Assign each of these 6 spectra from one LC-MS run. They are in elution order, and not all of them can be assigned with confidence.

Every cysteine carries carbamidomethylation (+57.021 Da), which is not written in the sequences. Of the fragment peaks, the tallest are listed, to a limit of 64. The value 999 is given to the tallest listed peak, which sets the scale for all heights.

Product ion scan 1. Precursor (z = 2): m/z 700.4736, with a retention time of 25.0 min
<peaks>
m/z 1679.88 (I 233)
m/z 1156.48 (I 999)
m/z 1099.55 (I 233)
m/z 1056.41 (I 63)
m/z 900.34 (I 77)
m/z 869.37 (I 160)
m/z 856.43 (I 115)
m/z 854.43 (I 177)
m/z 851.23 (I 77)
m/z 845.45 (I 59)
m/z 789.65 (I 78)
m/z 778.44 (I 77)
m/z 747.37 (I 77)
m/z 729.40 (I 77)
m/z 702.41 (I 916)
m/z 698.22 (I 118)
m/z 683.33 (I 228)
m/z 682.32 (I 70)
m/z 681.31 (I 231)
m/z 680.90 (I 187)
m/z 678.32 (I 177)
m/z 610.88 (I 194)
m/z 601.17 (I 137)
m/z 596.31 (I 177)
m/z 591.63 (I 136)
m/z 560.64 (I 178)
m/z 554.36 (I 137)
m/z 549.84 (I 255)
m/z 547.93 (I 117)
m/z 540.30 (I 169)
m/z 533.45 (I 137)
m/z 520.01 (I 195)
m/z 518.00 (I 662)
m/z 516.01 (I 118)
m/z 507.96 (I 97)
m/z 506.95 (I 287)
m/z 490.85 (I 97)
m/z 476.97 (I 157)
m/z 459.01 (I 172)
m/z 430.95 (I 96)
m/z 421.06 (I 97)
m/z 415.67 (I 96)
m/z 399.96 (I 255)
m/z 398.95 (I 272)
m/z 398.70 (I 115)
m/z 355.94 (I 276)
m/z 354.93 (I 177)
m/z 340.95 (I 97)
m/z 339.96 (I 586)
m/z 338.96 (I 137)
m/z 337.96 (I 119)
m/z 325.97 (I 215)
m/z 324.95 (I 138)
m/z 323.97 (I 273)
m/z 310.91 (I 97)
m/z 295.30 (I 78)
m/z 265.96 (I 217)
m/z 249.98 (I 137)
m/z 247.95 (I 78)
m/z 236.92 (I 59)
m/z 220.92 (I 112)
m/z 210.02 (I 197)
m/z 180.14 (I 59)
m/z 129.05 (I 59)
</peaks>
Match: none found

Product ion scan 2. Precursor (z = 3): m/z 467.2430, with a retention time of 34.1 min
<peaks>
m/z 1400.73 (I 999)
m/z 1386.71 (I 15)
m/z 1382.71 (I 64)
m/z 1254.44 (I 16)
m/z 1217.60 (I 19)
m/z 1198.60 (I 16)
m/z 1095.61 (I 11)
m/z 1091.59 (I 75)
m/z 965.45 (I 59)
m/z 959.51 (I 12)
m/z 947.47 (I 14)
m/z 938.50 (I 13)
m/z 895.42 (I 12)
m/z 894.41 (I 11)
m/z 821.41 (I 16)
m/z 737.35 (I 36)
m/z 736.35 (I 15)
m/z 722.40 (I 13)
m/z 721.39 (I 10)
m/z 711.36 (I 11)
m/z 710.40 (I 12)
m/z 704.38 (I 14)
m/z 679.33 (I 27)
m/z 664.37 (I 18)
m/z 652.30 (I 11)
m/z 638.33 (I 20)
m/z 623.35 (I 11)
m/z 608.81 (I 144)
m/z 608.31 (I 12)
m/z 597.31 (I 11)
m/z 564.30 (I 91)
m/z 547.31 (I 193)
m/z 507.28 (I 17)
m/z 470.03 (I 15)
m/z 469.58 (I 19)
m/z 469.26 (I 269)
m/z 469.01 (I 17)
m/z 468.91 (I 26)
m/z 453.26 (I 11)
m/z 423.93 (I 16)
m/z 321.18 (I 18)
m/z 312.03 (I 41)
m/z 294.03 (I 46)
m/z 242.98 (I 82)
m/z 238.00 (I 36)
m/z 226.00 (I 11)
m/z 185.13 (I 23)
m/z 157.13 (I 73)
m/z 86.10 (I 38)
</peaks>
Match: no reliable match

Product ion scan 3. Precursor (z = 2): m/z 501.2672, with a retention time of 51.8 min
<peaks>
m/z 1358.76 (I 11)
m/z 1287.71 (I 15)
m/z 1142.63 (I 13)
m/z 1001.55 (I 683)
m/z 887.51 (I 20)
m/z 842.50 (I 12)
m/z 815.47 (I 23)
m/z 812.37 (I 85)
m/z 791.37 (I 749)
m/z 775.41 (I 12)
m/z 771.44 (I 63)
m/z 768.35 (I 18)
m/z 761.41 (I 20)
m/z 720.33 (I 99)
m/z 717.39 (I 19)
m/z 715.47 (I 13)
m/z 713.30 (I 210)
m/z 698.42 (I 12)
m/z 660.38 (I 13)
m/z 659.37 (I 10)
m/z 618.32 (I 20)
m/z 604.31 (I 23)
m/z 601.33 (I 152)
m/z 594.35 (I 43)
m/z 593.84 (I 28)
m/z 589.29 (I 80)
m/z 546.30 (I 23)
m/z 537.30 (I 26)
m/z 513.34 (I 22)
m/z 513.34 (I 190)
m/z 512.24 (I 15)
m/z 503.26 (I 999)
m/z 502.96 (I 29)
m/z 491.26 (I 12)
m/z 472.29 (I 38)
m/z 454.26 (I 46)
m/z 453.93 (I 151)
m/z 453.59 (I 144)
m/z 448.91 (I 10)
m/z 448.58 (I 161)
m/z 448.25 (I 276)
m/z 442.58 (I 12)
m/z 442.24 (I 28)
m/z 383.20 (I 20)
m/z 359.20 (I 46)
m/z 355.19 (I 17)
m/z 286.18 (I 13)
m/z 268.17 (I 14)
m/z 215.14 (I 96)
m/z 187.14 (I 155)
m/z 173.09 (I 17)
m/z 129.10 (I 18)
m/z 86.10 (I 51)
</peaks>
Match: ETGIELPSR
Estimated probability: 85%
Lower-ranked matches: -
Modified residues: none; Calculated monoisotopic mass: 1000.5189 Da
What each peak is:
<peaks>
m/z 1358.76 (I 11) [n/a]
m/z 1287.71 (I 15) [n/a]
m/z 1142.63 (I 13) [n/a]
m/z 1001.55 (I 683) [n/a]
m/z 887.51 (I 20) [n/a]
m/z 842.50 (I 12) [n/a]
m/z 815.47 (I 23) [n/a]
m/z 812.37 (I 85) [n/a]
m/z 791.37 (I 749) [n/a]
m/z 775.41 (I 12) [n/a]
m/z 771.44 (I 63) [y7]
m/z 768.35 (I 18) [n/a]
m/z 761.41 (I 20) [n/a]
m/z 720.33 (I 99) [n/a]
m/z 717.39 (I 19) [n/a]
m/z 715.47 (I 13) [n/a]
m/z 713.30 (I 210) [n/a]
m/z 698.42 (I 12) [n/a]
m/z 660.38 (I 13) [n/a]
m/z 659.37 (I 10) [n/a]
m/z 618.32 (I 20) [n/a]
m/z 604.31 (I 23) [n/a]
m/z 601.33 (I 152) [y5]
m/z 594.35 (I 43) [n/a]
m/z 593.84 (I 28) [n/a]
m/z 589.29 (I 80) [n/a]
m/z 546.30 (I 23) [n/a]
m/z 537.30 (I 26) [n/a]
m/z 513.34 (I 22) [n/a]
m/z 513.34 (I 190) [n/a]
m/z 512.24 (I 15) [b5-H2O]
m/z 503.26 (I 999) [n/a]
m/z 502.96 (I 29) [n/a]
m/z 491.26 (I 12) [n/a]
m/z 472.29 (I 38) [y4]
m/z 454.26 (I 46) [n/a]
m/z 453.93 (I 151) [n/a]
m/z 453.59 (I 144) [n/a]
m/z 448.91 (I 10) [n/a]
m/z 448.58 (I 161) [n/a]
m/z 448.25 (I 276) [n/a]
m/z 442.58 (I 12) [n/a]
m/z 442.24 (I 28) [n/a]
m/z 383.20 (I 20) [b4-H2O]
m/z 359.20 (I 46) [y3]
m/z 355.19 (I 17) [n/a]
m/z 286.18 (I 13) [n/a]
m/z 268.17 (I 14) [n/a]
m/z 215.14 (I 96) [n/a]
m/z 187.14 (I 155) [n/a]
m/z 173.09 (I 17) [n/a]
m/z 129.10 (I 18) [n/a]
m/z 86.10 (I 51) [imm L/I]
</peaks>

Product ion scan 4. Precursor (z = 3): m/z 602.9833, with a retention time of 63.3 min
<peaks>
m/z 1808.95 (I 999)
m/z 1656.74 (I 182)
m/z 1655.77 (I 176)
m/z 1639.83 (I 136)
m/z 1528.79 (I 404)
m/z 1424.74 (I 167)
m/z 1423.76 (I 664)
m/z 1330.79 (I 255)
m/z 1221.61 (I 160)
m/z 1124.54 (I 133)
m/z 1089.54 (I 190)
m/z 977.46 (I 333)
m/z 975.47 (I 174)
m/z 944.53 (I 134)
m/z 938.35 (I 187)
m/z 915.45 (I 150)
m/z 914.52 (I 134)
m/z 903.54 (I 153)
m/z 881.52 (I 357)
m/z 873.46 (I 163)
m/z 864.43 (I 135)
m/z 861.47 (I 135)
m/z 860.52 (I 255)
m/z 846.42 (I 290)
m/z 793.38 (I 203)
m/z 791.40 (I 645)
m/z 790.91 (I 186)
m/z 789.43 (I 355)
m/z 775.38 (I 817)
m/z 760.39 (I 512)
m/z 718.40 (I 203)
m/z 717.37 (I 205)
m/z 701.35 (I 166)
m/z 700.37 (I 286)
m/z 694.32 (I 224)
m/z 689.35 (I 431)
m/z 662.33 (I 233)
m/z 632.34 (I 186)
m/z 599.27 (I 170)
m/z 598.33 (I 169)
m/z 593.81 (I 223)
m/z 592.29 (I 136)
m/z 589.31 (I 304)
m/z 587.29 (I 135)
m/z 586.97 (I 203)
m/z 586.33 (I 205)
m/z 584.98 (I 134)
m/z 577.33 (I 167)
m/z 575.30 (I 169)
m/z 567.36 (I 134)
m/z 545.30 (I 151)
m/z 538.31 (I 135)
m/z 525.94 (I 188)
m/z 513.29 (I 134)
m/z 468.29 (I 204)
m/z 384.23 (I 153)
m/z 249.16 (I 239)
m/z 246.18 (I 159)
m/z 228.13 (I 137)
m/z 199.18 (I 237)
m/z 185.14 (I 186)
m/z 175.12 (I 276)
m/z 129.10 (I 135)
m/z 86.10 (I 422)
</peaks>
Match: no peptide assigned

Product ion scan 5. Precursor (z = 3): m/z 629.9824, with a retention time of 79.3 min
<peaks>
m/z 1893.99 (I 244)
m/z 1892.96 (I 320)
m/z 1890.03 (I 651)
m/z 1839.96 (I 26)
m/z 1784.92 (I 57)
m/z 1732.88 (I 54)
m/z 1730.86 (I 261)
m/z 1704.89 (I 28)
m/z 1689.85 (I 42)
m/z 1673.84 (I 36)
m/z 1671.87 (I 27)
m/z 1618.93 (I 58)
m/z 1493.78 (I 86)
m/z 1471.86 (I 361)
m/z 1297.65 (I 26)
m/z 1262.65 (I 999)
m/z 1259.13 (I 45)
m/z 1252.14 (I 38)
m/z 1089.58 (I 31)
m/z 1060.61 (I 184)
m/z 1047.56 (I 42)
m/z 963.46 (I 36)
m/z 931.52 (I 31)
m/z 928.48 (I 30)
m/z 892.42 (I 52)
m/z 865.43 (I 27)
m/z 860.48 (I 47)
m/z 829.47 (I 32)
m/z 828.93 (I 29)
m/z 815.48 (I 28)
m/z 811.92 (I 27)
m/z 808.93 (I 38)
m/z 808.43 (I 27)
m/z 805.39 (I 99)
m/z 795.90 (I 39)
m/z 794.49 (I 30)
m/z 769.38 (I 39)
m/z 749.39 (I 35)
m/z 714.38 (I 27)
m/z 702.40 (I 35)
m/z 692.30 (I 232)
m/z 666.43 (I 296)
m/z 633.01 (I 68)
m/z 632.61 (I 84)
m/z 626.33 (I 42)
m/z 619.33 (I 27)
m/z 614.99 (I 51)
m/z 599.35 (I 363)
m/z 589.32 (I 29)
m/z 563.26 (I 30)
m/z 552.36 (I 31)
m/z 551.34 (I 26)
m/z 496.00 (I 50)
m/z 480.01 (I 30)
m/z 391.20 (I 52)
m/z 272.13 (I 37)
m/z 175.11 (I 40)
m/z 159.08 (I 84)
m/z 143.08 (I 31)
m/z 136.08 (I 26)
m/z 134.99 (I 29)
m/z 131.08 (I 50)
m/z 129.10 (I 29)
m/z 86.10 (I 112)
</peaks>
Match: no confident match

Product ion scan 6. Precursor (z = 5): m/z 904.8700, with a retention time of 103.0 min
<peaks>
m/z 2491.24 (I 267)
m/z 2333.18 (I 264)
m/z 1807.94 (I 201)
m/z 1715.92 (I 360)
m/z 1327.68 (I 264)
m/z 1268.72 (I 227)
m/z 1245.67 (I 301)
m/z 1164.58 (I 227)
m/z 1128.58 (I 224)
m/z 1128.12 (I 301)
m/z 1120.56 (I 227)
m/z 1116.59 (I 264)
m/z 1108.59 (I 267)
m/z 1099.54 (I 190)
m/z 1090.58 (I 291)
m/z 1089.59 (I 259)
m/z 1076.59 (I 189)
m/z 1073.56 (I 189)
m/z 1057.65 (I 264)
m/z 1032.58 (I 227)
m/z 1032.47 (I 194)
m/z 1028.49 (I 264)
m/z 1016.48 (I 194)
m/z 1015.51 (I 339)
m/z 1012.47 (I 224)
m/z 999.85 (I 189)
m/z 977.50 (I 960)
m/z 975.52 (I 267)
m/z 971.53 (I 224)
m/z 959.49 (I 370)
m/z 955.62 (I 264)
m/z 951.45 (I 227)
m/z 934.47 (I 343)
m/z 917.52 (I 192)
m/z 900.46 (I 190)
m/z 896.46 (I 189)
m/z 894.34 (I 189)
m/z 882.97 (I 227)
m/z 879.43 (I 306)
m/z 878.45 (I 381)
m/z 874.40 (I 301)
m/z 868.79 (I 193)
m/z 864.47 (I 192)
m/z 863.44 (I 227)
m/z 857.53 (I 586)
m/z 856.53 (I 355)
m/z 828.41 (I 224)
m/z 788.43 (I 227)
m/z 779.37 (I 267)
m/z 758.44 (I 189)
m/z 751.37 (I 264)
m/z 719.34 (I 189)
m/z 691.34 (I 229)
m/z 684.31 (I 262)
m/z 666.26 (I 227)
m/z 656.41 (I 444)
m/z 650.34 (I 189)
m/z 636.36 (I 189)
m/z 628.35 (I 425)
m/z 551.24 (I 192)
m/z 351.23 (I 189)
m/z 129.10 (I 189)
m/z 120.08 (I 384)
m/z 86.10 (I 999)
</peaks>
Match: no reliable match

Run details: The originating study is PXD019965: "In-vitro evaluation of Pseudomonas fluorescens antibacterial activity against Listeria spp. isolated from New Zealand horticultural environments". In terms of species, the sample is from Pseudomonas fluorescens. Recorded for this sample: material: cells; medium: BHI broth; time: 24 h growth; extract: whole-cell lysate, tryptic digest. The digestion used trypsin. Tandem mass spectra were obtained on TripleTOF 6600.